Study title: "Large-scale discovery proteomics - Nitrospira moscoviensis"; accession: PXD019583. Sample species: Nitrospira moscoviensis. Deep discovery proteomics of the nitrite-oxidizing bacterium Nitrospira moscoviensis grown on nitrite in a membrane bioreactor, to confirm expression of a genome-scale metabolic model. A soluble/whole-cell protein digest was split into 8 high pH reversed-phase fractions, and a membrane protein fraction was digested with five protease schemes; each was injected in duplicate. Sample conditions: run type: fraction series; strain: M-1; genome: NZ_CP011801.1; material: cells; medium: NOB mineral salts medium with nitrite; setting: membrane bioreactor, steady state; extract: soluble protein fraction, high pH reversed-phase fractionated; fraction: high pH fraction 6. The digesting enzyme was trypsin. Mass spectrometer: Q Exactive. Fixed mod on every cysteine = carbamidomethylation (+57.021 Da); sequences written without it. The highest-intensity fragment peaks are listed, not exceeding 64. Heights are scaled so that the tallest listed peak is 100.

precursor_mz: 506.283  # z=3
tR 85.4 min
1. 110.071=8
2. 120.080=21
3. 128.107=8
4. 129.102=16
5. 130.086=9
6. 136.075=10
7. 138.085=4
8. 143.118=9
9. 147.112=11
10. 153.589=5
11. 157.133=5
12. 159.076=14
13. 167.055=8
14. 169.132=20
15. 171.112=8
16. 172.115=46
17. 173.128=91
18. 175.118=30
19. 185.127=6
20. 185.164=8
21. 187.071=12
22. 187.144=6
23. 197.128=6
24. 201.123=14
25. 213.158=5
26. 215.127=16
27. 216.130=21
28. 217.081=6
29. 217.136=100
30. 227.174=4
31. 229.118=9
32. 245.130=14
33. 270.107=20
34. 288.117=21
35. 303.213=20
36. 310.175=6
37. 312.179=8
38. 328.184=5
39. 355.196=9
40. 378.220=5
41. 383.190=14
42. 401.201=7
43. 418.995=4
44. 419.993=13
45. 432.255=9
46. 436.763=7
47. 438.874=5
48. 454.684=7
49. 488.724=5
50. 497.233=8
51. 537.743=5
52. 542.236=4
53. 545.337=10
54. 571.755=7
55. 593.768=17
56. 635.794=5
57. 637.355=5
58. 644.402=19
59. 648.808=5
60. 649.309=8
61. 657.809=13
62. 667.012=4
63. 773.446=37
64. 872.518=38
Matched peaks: y1 175.118 | y2 303.213 | y3 432.255 | y4 545.337 | y5 644.402 | y6 773.446 | y7 872.518 | y7++ 436.763 | b2 245.130 | y6-H2O++ 378.220 | a2 217.136 | internal ADT-H2O 270.107 | internal ADT 288.117 | internal VEV-H2O 310.175 | internal VEV 328.184 | internal IADT 401.201
Top candidate: MIADTIVEVLEKR, almost certain
PTMs: none | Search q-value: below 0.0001 | Organism: Nitrospira moscoviensis | Precursor neutral mass: 1515.827 Da | Order taken from the database: M1-I2, A3-I6